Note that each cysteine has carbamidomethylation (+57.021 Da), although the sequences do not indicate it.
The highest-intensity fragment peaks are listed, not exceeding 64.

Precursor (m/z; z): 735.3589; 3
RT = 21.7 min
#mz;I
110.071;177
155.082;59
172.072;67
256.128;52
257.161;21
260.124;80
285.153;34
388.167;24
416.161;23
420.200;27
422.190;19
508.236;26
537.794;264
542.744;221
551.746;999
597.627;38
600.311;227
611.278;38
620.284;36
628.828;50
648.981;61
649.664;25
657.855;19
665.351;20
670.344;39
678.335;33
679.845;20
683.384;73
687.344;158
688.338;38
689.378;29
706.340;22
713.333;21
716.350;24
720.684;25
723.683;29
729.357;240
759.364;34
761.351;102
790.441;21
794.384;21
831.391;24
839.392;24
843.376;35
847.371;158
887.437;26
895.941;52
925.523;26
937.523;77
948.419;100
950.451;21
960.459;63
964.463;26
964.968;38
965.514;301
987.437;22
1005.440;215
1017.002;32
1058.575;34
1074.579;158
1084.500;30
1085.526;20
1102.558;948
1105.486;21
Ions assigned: 260.124 = y3 | 600.311 = y6 | 687.344 = y7 | 847.371 = y8 | 948.419 = y9 | 1005.440 = y10 | 551.746 = y11^2 | 620.284 = y12^2 | 761.351 = y16^2 | 839.392 = y17^2 | 895.941 = y18^2 | 960.459 = y19^2 | 1017.002 = y20^2 | 678.335 = y20^3 | 716.350 = y21^3 | 172.072 = b2 | 285.153 = b3 | 683.384 = b6 | 965.514 = b10 | 1102.558 = b11 | 628.828 = b13^2 | 759.364 = b15^2 | 987.437 = y10-18 | 542.744 = y11-18^2 | 611.278 = y12-18^2 | 887.437 = y18-17^2 | 670.344 = b14-18^2 | 964.463 = b19-17^2 | 257.161 = a3 | 937.523 = a10 | 1074.579 = a11 | 729.357 = prec-18^3 | 155.082 = internal PG | 256.128 = internal PGT | 416.161 = internal PGTC | 420.200 = internal PGGAH | 110.071 = Imm-H | 964.968 = b19-17^2 M+1
Assignment: GNLELRPGGAHPGTCSPSRPGS (prob. 99%)
Modified residues: only the fixed ones | Error: -0.2 ppm | Intensity explained: 84% | Bond coverage: 14 of 21

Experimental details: Experimental condition: run type: standard. How were the ions fragmented? By HCD. The peptides are synthetic standards.